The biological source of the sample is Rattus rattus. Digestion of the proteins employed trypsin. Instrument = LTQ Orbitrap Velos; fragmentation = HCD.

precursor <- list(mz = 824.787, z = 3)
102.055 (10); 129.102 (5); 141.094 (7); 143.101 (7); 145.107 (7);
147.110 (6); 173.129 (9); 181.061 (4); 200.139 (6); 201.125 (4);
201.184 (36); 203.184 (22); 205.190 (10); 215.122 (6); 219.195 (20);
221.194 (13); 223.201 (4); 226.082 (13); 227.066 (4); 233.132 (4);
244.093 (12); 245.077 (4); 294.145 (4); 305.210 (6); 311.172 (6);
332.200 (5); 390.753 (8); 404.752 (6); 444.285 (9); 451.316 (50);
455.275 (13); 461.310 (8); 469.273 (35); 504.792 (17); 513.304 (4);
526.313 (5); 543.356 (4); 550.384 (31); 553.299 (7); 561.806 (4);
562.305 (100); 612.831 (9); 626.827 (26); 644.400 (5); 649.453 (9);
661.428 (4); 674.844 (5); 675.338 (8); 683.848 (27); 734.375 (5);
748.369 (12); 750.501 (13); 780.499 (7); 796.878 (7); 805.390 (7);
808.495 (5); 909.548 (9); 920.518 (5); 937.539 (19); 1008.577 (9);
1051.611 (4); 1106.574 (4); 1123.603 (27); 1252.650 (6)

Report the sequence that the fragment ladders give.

With a charge of 3+, the precursor at m/z 824.787 amounts to 2471.339 Da as a neutral molecule.

y series, C-terminal end first, starting from the mass of water plus a proton (19.018):
y1 451.316: +432.298 = K(+304.21)
y2 550.384: +99.068 = V
y3 649.453: +99.069 = V
y4 750.501: +101.048 = T
Remainder from the last y ion to MH+: 1721.85 = a gap of unknown composition

b ions read from the N-terminal end; the starting point is a proton (1.007):
b1 461.310: +460.303 = R with the terminal +304.21
b3 661.428: +200.118 = a gap, perhaps L/I + S, or T + V
b4 808.495: +147.067 = F
b5 937.539: +129.044 = E
b6 1008.577: +71.038 = A
b7 1123.603: +115.026 = D
b8 1252.650: +129.047 = E

Given the precursor mass, the b ion at 1252.650 and the y ion at 750.501 break bonds that are 470.20 apart: a gap of unknown composition

These singly charged ions give only part of the sequence: [+304.2054]-R[gap 200.118]FEADE[gap 470.20]TVVK[+304.2054].

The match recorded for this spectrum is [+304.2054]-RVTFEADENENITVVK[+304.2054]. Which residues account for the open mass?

Gap 200.118 -> VT (200.116)
Gap 470.20 -> NENI (470.213)
Peptide mass: 2471.348 Da (calculated).

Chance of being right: 99%
Peak assignments: 102.055 [imm. E], 173.129 [VT-CO internal], 201.125 [VT internal], 226.082 [EN-H2O internal], 227.066 [DE-H2O internal], 244.093 [EN internal], 245.077 [DE internal], 305.210 [whole tag], 404.752 [b4²⁺], 451.316 [y1], 461.310 [b1], 469.273 [b5²⁺], 504.792 [b6²⁺], 543.356 [b2-NH3], 550.384 [y2], 553.299 [b7-H2O²⁺], 562.305 [b7²⁺], 626.827 [b8²⁺], 644.400 [b3-NH3], 649.453 [y3], 661.428 [b3], 674.844 [b9-H2O²⁺], 675.338 [b9-NH3²⁺], 683.848 [b9²⁺], 748.369 [b10²⁺], 750.501 [y4], 780.499 [a4], 796.878 [b11-NH3²⁺], 805.390 [b11²⁺], 808.495 [b4], 909.548 [a5], 920.518 [b5-NH3], 937.539 [b5], 1008.577 [b6], 1106.574 [b7-NH3], 1123.603 [b7], 1252.650 [b8]